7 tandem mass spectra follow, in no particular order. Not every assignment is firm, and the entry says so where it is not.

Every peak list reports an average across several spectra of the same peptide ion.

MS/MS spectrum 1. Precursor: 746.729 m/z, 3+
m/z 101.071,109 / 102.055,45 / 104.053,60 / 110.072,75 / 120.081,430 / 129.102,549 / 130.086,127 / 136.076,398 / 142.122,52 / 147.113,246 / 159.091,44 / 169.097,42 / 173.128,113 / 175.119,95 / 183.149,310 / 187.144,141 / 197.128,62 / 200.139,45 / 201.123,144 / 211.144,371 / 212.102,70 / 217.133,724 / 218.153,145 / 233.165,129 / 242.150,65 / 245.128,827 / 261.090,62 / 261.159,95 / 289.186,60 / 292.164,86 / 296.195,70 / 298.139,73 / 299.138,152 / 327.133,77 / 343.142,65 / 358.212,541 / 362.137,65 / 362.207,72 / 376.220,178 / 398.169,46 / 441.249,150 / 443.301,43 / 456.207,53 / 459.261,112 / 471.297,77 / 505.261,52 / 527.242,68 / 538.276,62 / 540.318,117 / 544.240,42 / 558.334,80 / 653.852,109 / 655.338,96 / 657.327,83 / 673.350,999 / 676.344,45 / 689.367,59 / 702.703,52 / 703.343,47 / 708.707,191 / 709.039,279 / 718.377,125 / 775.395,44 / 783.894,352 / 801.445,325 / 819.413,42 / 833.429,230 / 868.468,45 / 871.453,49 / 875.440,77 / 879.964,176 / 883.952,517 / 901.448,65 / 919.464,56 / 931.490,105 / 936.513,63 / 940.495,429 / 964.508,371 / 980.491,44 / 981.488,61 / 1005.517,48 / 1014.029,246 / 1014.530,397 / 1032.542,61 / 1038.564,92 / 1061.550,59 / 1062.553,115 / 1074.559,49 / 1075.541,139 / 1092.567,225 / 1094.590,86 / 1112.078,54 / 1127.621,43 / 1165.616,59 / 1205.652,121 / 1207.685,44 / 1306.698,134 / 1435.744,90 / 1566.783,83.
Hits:
  IPFLTVMETLQ[Deamidated]YKPAESAAK | confident
Mods: deamidation on Q11
Calculated mass: 2237.1654 Da
What each peak is: {"y7": 673.350, "y1-H2O": 129.102, "b3": 358.212, "imm. F": 120.081, "imm. Y": 136.076, "b2": 211.144, "y9": 964.508, "y8": 801.445, "a2": 183.149, "y19+++": 709.039, "y1": 147.113, "y4": 376.220, "y2-NH3": 201.123, "y10-H2O": 1075.541, "y1-NH3": 130.086, "int PFLT": 459.261, "b8": 931.490, "y7-H2O": 655.338, "int PFLTV": 558.334, "b4": 471.297, "y16-H2O++": 875.440, "int PAE": 298.139, "int FLT": 362.207, "int PAESAA": 527.242, "int MET": 362.137, "y10-H2O++": 538.276, "b9": 1032.542, "y3": 289.186, "imm. M": 104.053, "int PFLTVM": 689.367, "int PAESA": 456.207, "y5": 505.261, "y18-H2O++": 1005.517, "y2-H2O": 200.139, "imm. E": 102.055, "b10-H2O": 1127.621, "a4": 443.301}

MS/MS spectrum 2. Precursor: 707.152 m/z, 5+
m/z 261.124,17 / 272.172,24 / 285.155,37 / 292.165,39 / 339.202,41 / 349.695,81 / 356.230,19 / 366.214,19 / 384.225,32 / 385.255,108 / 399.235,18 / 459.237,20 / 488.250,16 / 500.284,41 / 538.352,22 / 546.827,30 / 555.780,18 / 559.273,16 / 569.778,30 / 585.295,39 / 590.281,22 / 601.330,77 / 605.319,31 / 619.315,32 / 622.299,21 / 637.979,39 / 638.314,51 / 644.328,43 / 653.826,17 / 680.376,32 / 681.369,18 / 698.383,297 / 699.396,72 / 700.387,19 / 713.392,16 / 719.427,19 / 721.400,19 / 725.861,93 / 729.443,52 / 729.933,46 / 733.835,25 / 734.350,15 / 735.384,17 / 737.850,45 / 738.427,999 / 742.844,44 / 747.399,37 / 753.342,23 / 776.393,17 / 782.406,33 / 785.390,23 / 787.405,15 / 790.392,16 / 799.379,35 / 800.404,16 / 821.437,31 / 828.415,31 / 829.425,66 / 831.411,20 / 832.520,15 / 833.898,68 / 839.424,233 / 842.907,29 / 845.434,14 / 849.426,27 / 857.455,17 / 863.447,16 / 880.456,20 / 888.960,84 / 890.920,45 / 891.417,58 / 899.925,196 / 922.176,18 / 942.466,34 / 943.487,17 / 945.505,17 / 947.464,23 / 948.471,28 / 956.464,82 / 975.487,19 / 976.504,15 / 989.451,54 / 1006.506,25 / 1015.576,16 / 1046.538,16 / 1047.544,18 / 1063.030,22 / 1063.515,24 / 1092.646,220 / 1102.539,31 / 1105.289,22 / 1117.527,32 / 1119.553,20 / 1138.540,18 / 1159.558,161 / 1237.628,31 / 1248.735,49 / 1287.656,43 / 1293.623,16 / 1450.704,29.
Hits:
  LEADKDFYVC[Carbamidomethyl]SLSNLVNIYKGLC[Carbamidomethyl]MPTDLPR | confident
Mods: carbamidomethylation on C10 and carbamidomethylation on C23
Calculated mass: 3530.7248 Da
Taxon: Escherichia coli
What each peak is: {"y6": 698.383, "y14++": 839.424, "y10": 1159.558, "y3": 385.255, "y12++": 725.861, "y15++": 888.960, "y6++": 349.695, "y5": 601.330, "y6 iso1": 699.396, "y7": 829.425, "y8": 989.451, "y11": 1287.656, "y11++": 644.328, "y4": 500.284, "y5-H2O++": 292.165, "y13++": 782.406, "y6-H2O": 680.376, "y9": 1102.539, "y12": 1450.704, "b9-H2O": 1063.515, "y2": 272.172, "int KGLC[Carbamidomethyl]": 459.237, "y15-NH3++": 880.456, "y6 iso2": 700.387, "y6-H2O iso1": 681.369, "y19+++": 735.384, "y16++": 945.505}

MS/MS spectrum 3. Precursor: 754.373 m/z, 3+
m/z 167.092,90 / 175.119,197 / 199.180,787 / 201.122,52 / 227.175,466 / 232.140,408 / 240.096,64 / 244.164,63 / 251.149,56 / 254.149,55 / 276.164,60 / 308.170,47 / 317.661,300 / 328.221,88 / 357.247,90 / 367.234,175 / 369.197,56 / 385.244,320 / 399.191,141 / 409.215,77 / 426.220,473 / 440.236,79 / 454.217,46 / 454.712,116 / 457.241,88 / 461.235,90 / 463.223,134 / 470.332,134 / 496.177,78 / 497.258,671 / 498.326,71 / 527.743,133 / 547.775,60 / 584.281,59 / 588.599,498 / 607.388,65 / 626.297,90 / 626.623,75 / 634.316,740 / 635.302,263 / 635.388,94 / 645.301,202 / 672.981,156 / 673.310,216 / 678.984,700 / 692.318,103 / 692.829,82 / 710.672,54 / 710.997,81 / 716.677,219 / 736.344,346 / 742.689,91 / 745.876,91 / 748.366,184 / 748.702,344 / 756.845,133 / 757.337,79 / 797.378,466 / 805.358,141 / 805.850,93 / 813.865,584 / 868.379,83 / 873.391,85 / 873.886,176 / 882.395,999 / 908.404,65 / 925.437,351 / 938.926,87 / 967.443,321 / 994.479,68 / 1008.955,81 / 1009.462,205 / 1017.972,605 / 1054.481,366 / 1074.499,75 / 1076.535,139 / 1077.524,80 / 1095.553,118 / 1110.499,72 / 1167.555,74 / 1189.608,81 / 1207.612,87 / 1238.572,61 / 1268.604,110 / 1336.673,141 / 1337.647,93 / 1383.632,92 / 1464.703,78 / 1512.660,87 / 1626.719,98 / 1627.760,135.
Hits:
  LLTGIHNEDTIEQYHAH[Carbamidomethyl]GR | likely
  LLTGIHNEDTIEQYH[Carbamidomethyl]AHGR | unlikely
Taxon: Escherichia coli
What each peak is for the first candidate: {"y14++": 882.395, "a2": 199.180, "y5": 634.316, "y17+++": 678.984, "y4": 497.258, "y17++": 1017.972, "y13++": 813.865, "y3": 426.220, "b2": 227.175, "y6": 797.378, "y2": 232.140, "y8": 1054.481, "y7": 925.437, "p-NH3+++": 748.702, "y16++": 967.443, "b4": 385.244, "y5++": 317.661, "y18+++": 716.677, "y17-NH3++": 1009.462, "y16+++": 645.301, "y1": 175.119, "p-H2O+++": 748.366, "y14-NH3++": 873.886, "b4-H2O": 367.234, "b12": 1336.673, "y6++": 399.191, "y13-NH3++": 805.358, "b10-H2O": 1076.535, "a5": 470.332, "y7++": 463.223, "y8++": 527.743, "y12++": 756.845, "y7-NH3++": 454.712, "y10": 1268.604, "y11++": 692.318, "y13": 1626.719, "b6": 635.388, "y13-NH3++ iso1": 805.850, "y11": 1383.632, "y10-NH3++": 626.297, "a4": 357.247, "b3": 328.221, "y15++": 938.926, "y12": 1512.660, "y14-H2O++": 873.391, "y11++ iso1": 692.829, "y17-H2O++": 1008.955, "b11-H2O": 1189.608, "b10-NH3": 1077.524, "y12++ iso1": 757.337, "int HNED": 496.177, "int TGIH": 409.215, "y18++": 1074.499, "y9": 1167.555, "b5": 498.326, "a6": 607.388, "y7-NH3": 908.404, "b10++": 547.775, "y9++": 584.281, "int IH": 251.149, "int GIH": 308.170}

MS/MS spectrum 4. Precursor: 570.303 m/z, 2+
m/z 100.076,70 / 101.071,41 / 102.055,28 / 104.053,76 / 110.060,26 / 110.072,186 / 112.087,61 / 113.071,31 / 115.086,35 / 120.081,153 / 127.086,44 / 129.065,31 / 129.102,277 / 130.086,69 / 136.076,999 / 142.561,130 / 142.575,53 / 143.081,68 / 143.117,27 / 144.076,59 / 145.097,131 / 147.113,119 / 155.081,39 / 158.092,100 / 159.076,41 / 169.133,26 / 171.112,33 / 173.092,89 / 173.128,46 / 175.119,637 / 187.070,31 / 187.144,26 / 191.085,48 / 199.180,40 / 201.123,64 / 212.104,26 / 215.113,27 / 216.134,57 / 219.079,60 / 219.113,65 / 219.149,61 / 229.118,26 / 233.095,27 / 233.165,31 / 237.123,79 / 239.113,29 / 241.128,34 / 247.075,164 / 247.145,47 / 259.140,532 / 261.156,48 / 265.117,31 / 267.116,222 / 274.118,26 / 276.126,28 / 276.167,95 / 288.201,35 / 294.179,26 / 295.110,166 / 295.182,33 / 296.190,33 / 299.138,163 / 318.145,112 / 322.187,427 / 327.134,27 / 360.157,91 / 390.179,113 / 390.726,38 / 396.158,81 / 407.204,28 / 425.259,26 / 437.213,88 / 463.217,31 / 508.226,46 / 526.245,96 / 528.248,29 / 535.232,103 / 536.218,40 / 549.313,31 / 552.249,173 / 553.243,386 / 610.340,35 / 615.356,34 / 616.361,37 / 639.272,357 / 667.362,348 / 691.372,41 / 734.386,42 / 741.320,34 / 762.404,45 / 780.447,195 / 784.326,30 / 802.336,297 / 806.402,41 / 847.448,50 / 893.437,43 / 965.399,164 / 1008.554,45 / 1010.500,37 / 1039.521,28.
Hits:
  MDIIGGQHLR | confident
Mods: none
Calculated mass: 1138.5917 Da
Taxon: Escherichia coli
What each peak is: {"y1": 175.119, "y6": 667.362, "y7": 780.447, "imm. H": 110.072, "b2": 247.075, "y1-NH3": 158.092, "b3": 360.157, "imm. M": 104.053, "imm. R-NH3": 112.087, "a2": 219.079, "y9": 1008.554, "imm. Q": 101.071, "y7++": 390.726, "y2": 288.201, "y5": 610.340, "y3": 425.259}

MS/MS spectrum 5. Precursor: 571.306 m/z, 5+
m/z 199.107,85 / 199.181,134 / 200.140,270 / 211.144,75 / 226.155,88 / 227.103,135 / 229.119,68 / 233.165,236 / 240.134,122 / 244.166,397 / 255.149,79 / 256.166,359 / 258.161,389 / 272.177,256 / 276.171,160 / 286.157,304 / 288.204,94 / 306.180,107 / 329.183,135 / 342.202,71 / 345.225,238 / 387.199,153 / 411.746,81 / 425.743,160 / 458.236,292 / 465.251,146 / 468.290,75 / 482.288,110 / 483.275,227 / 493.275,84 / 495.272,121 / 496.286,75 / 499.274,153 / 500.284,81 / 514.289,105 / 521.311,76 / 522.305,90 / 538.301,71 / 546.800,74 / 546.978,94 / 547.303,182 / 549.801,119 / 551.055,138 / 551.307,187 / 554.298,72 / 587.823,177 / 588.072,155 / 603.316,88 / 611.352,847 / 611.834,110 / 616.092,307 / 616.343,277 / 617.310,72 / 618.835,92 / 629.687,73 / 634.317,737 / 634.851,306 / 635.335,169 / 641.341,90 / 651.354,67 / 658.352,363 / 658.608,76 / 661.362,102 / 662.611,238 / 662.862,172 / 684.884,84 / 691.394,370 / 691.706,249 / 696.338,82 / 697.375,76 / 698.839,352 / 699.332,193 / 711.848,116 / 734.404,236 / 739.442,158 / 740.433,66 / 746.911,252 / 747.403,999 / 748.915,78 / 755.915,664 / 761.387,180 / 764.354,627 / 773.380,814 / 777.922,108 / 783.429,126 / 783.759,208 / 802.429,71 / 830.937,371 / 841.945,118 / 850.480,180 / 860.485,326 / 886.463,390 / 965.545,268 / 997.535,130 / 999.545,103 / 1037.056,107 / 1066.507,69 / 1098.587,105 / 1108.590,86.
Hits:
  VWIFK[Carboxymethyl]GEILGGMAAVEQPEKPAAQPK | probable
Mods: carboxymethylation on K5
Calculated mass: 2851.4942 Da
Taxon: Escherichia coli
What each peak is: {"y6": 611.352, "y2": 244.166, "a2": 258.161, "b2": 286.157, "y9": 965.545, "y9++": 483.275, "y10++": 547.303, "y8-H2O": 850.480, "y8-H2O++": 425.743, "y7": 739.442, "y11++": 611.834, "y6++": 306.180, "y12++": 661.362, "y2-H2O": 226.155, "y11-NH3++": 603.316, "y10-H2O++": 538.301, "y7 iso1": 740.433}

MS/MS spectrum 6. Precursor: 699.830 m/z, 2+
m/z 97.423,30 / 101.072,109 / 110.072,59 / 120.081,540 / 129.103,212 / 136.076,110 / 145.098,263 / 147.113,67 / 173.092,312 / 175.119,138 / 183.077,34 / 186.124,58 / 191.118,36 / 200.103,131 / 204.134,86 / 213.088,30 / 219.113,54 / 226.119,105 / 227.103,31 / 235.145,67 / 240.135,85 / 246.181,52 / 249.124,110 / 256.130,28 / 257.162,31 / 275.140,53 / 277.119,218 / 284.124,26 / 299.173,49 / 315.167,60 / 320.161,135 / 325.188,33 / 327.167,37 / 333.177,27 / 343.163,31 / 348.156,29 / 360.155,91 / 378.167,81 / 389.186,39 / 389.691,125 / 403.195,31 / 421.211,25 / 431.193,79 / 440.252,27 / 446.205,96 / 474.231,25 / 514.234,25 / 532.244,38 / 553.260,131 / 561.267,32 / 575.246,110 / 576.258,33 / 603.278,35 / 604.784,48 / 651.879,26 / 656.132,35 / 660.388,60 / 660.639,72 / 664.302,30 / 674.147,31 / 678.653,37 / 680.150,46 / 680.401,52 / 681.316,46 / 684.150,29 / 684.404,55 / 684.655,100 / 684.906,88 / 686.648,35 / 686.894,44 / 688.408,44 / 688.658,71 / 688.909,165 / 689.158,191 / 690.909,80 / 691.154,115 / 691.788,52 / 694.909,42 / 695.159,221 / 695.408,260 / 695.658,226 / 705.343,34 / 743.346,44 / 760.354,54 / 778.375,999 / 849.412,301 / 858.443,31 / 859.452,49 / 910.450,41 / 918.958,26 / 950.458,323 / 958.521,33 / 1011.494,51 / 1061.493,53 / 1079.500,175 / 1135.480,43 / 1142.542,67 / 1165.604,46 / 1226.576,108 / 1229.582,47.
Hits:
  TAFETAPQYE[Carbamidomethyl]GK | confident
Mods: carbamidomethylation on E10
Calculated mass: 1397.6463 Da
Taxon: Escherichia coli
What each peak is: {"y6": 778.375, "imm. F": 120.081, "y8": 950.458, "b2": 173.092, "y7": 849.412, "a2": 145.098, "int FE": 277.119, "y1-H2O": 129.103, "y9": 1079.500, "b3": 320.161, "y4": 553.260, "y6++": 389.691, "imm. Y": 136.076, "int FE-CO": 249.124, "int PQYE[Carbamidomethyl]": 575.246, "imm. Q": 101.072, "y10": 1226.576, "int PQ": 226.119, "int FET-H2O": 360.155, "y2": 204.134, "int FET": 378.167, "b4-H2O": 431.193, "y1": 147.113, "y2-H2O": 186.124, "int AF": 219.113, "y9-H2O": 1061.493, "y10-H2O++": 604.784, "y5": 681.316, "int PQY": 389.186, "b5-H2O": 532.244, "int AF-CO": 191.118, "b6-H2O": 603.278, "int PQYE[Carbamidomethyl] iso1": 576.258, "int AFE": 348.156}

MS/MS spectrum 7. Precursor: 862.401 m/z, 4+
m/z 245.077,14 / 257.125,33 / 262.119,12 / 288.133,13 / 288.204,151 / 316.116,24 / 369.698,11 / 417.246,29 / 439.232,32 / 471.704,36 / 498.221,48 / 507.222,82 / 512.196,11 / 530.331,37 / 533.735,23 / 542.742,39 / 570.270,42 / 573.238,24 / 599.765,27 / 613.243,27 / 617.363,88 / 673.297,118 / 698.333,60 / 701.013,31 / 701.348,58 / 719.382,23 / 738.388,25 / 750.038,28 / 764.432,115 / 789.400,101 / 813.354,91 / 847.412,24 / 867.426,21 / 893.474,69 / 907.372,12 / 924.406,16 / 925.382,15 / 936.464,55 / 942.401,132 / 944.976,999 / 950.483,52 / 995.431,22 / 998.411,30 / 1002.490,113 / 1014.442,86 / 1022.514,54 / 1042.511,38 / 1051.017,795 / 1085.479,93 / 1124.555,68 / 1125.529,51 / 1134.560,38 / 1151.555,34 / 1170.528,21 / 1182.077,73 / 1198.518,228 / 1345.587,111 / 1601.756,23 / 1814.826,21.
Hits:
  TVTHMQDEAAN[Deamidated]FPDPVDRAAQEEEFSLELR | probable
Mods: deamidation on N11
Calculated mass: 3445.5732 Da
Taxon: Escherichia coli
What each peak is: {"y16++": 944.976, "y18++": 1051.017, "y2": 288.204, "b8": 942.401, "y6": 764.432, "y17++": 1002.490, "y13++": 789.400, "b7": 813.354, "y5": 617.363, "b9++": 507.222, "y7": 893.474, "y19++": 1124.555, "b6": 698.333, "y18+++ iso1": 701.348, "y16-NH3++": 936.464, "y8": 1022.514, "b9-H2O++": 498.221, "b5": 570.270, "b10++": 542.742, "y18-NH3++": 1042.511, "y4": 530.331, "b8++": 471.704, "y9": 1151.555, "b4": 439.232, "y18+++": 701.013, "y3": 417.246, "y19+++": 750.038, "int DEA": 316.116, "b10-H2O++": 533.735, "b9-H2O": 995.431, "b8-NH3": 925.382, "int DE": 245.077, "int HMQD": 512.196}

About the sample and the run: The biological source of the sample is Escherichia coli. Which fragmentation method? HCD.